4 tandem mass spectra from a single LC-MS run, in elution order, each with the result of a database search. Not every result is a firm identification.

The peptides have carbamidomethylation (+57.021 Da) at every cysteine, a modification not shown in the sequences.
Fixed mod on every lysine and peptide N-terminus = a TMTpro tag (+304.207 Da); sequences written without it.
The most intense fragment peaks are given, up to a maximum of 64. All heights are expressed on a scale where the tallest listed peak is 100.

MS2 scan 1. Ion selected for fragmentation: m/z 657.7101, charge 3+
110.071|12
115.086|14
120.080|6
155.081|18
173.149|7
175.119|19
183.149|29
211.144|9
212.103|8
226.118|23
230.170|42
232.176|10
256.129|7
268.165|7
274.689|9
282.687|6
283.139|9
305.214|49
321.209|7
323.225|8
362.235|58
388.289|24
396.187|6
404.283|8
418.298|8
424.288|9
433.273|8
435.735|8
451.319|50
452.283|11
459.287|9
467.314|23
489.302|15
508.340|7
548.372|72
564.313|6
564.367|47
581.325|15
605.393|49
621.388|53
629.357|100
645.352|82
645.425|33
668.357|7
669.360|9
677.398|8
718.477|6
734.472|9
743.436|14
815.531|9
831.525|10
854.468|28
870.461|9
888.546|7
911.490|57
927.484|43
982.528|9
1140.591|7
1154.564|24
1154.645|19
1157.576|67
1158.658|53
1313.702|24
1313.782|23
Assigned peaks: 256.13 TGP internal, 268.17 GPL internal, 282.69 y_2^2+, 283.14 GPQ internal, 305.21 intact tag, 362.24 b_1, 396.19 P[Oxidation]GPQ internal, 451.32 y_1, 459.29 b_2, 564.37 y_2, 621.39 y_3, 629.36 b_4, 734.47 y_4, 831.53 y_5, 854.47 b_6, 888.55 y_6, 911.49 b_7, 982.53 b_8, 1140.59 b_10
Possible sequences:
1. GPP[Oxidation]GPQGATGPLGP[Oxidation]K, probability 0.40
2. GPP[Oxidation]GPQGATGP[Oxidation]LGPK, probability 0.35
Same sequence; the site is what is uncertain.

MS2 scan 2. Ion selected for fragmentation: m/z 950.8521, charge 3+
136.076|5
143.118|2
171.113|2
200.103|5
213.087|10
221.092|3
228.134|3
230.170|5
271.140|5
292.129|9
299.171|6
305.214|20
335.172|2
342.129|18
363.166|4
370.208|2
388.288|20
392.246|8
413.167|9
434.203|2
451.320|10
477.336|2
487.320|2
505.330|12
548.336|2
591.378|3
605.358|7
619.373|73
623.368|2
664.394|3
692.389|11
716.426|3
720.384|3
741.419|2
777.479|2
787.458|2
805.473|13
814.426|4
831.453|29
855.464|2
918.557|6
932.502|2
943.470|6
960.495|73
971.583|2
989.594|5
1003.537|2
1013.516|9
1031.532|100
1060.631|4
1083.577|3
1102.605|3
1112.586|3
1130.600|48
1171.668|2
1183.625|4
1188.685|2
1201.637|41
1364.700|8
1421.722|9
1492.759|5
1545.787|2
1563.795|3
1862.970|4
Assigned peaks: 136.08 imm(Y), 143.12 AV-CO internal, 171.11 AV internal, 200.10 QA internal, 213.09 PD internal, 221.09 YG internal, 228.13 IN internal, 271.14 QAA internal, 292.13 AYG internal, 299.17 AVQ internal, 305.21 intact tag, 342.13 PDE internal, 363.17 AYGA internal, 370.21 AAVQ internal, 392.25 b_1, 413.17 PDEA internal, 451.32 y_1, 477.34 a_2, 487.32 b_2-H2O, 505.33 b_2, 548.34 y_2, 591.38 a_3, 605.36 y_3, 619.37 b_3, 692.39 y_4, 716.43 b_4, 787.46 y_5-H2O, 805.47 y_5, 814.43 b_5-NH3, 831.45 b_5, 918.56 y_6, 932.50 a_6, 943.47 b_6-NH3, 960.50 b_6, 971.58 y_7-H2O, 989.59 y_7, 1003.54 a_7, 1013.52 b_7-H2O, 1031.53 b_7, 1060.63 y_8, 1102.61 a_8, 1112.59 b_8-H2O, 1130.60 b_8, 1171.67 y_9-NH3, 1183.63 b_9-H2O, 1188.69 y_9, 1201.64 b_9, 1364.70 b_10, 1421.72 b_11, 1492.76 b_12, 1545.79 b_13-H2O, 1563.80 b_13
Possible sequences:
1. SINPDEAVAYGAAVQAAILSGD[Dehydrated]K, probability 0.65
2. SINPDEAVAYGAAVQAAILS[Dehydrated]GDK, probability 0.25
Same sequence; the site is what is uncertain.

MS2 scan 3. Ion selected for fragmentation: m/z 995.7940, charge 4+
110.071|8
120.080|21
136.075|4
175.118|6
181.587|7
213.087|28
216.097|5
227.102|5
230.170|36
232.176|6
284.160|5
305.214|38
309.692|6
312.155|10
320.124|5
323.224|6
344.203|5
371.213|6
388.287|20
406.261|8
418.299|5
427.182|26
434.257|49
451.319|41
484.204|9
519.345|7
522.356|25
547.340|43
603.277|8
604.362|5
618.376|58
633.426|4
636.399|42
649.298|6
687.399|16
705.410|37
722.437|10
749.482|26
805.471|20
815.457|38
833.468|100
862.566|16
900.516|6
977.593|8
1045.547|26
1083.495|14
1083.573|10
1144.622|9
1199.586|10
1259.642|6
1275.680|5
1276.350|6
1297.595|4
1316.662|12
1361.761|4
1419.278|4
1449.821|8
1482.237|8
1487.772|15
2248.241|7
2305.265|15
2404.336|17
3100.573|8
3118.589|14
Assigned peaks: 120.08 imm(F), 213.09 PD internal, 216.10 SQ internal, 305.21 intact tag, 312.16 PDV internal, 320.12 DGF internal, 406.26 a_1, 427.18 PDVD internal, 434.26 b_1, 451.32 y_1, 484.20 PDVDG internal, 519.35 a_2, 522.36 y_2, 547.34 b_2, 618.38 b_3, 633.43 SLK internal, 636.40 y_3, 687.40 b_4-H2O, 705.41 b_4, 749.48 y_4, 805.47 a_5, 815.46 b_5-H2O, 833.47 b_5, 862.57 y_5, 977.59 y_6, 1045.55 b_7, 1144.62 b_8, 1259.64 b_9, 1316.66 b_10, 1487.77 y_10, 2248.24 y_15, 2305.27 y_16, 2404.34 y_17, 3100.57 b_24-H2O, 3118.59 b_24
Possible sequences:
1. ELASQPDVDGFLVGGASLKPEFVDIINAK plus a calcium ion in place of two protons (+37.947 Da), site not determined, probability 0.90

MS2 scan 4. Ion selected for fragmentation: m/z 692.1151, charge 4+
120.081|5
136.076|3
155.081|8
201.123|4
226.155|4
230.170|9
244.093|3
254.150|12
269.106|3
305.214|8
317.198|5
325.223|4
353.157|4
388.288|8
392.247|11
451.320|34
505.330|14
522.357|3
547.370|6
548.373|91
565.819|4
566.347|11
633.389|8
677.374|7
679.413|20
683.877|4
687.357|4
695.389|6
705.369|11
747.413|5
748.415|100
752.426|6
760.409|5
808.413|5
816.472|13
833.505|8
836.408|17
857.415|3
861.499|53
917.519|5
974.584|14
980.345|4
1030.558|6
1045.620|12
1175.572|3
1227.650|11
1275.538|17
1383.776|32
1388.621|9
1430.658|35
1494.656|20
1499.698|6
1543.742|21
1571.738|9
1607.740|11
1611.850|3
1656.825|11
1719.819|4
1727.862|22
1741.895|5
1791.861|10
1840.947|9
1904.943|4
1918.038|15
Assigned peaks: 305.21 intact tag, 392.25 b_1, 451.32 y_1, 505.33 b_2, 566.35 y_2, 633.39 b_3, 677.37 y_3-H2O, 695.39 y_3, 748.42 b_4, 833.51 a_5, 861.50 b_5, 974.58 b_6, 1045.62 b_7, 1175.57 y_7, 1430.66 y_10-CH4SO, 1494.66 y_10, 1543.74 y_11-CH4SO, 1607.74 y_11, 1656.83 y_12-CH4SO, 1727.86 y_13-CH4SO, 1741.90 b_13, 1791.86 y_13, 1840.95 y_14-CH4SO, 1904.94 y_14
Possible sequences:
1. SLQDIIAILGM[Oxidation]DELSEEDK with a sodium ion in place of a proton (+21.982 Da) (unlocalised), probability 0.90

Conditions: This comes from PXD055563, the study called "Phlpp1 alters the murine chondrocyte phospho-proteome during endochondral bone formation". Origin (species): Mus musculus. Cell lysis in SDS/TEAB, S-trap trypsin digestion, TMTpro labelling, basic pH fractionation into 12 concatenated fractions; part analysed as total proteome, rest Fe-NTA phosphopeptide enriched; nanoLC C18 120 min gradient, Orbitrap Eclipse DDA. Sample conditions: material: chondrocytes; extract: total protein (unenriched); fraction: 08. For digestion, trypsin was used.